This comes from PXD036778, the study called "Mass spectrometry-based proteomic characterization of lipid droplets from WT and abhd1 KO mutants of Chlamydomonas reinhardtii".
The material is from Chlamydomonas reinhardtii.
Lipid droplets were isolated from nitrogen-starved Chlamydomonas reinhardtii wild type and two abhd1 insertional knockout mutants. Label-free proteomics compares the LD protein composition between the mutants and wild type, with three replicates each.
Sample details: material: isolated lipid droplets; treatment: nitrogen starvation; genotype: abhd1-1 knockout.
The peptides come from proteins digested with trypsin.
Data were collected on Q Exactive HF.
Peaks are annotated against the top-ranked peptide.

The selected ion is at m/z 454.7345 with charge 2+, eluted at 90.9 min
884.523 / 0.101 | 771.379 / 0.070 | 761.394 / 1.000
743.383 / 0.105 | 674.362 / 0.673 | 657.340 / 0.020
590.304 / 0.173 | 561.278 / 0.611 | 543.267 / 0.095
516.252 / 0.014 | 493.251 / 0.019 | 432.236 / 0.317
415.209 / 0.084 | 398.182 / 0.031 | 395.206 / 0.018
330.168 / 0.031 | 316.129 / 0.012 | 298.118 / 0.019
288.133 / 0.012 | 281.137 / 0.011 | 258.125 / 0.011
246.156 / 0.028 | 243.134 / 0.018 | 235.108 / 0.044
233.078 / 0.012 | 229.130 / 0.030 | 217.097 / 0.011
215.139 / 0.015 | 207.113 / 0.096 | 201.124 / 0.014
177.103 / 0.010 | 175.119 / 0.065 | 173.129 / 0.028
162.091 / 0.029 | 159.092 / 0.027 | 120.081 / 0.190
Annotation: 761.394: y6, 674.362: y5, 561.278: y4, 432.236: y3, 120.081: imm F, 743.383: y6-H2O, 207.113: a2, 543.267: y4-H2O, 415.209: y3-NH3, 175.119: y1, 235.108: b2, 330.168: internal-SIE, 229.130: y2-NH3, 246.156: y2, 173.129: internal-SI-CO, 159.092: imm W, 657.340: y5-NH3, 298.118: internal-EW-H2O, 243.134: internal-IE, 215.139: internal-IE-CO, 201.124: internal-SI, 288.133: internal-EW-CO, 316.129: internal-EW, 258.125: internal-WA, 217.097: b2-H2O
Hits:
1. FSIEWAR	0.99
Modifications: none; Matched intensity: 88%; Cleavages seen: 6 of 6; Protein match: Glycoside hydrolase (CHLRE_03g171050v5, A0A2K3DX29); Protein positions: 93-99; Taxon: Chlamydomonas reinhardtii